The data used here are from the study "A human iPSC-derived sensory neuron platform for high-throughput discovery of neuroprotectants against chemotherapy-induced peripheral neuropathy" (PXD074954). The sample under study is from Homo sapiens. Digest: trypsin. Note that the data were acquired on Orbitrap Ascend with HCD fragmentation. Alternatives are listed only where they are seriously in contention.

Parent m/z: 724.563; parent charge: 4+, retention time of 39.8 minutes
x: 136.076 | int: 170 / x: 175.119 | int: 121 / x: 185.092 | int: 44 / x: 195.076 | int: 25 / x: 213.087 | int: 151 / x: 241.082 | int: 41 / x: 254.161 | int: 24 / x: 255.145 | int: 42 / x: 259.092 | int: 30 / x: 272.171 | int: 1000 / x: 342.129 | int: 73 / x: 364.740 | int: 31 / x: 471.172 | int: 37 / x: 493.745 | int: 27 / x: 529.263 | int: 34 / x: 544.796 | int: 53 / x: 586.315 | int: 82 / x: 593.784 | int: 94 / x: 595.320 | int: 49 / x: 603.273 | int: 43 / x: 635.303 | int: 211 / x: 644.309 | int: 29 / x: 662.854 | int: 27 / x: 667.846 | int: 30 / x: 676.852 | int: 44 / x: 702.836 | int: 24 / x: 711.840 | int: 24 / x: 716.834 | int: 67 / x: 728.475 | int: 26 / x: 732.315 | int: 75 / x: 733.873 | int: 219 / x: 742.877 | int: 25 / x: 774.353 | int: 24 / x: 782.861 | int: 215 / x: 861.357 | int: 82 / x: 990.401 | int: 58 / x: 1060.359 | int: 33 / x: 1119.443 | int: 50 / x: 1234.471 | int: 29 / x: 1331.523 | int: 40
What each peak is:
m/z 175.119: y1
m/z 272.171: y2
m/z 603.273: y5
m/z 732.315: y6
m/z 861.357: y7
m/z 990.401: y8
m/z 1119.443: y9
m/z 1234.471: y10
m/z 1331.523: y11
m/z 493.745: b5++
m/z 529.263: b6++
m/z 593.784: b7++
m/z 644.309: b8++
m/z 782.861: b10++
m/z 254.161: y2-H2O
m/z 255.145: y2-NH3
m/z 728.475: b4-H3PO4
m/z 364.740: b4-H3PO4++
m/z 544.796: b7-H3PO4++
m/z 595.320: b8-H3PO4++
m/z 635.303: b8-H2O++
m/z 676.852: b9-H3PO4++
m/z 716.834: b9-H2O++
m/z 733.873: b10-H3PO4++
m/z 774.353: b10-NH3++
m/z 185.092: int(PD-CO)
m/z 213.087: int(PD)
m/z 241.082: int(EE-H2O)
m/z 259.092: int(EE)
m/z 342.129: int(PDE)
m/z 471.172: int(PDEE)
m/z 136.076: immonium Y
Best hit: (+304.21)-RVS(+79.97)VC(+57.02)AETYNPDEEEEDTDPR
Chance of being right: 99%
Not ruled out: none in contention
PTMs: a TMTpro tag on the N-terminus, phosphorylation on S3 and carbamidomethylation on C5
Explained intensity: 92%
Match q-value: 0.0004
Taxon: Homo sapiens
Residues whose order the peaks leave open: R1-C5, Y9-N10, D17-D19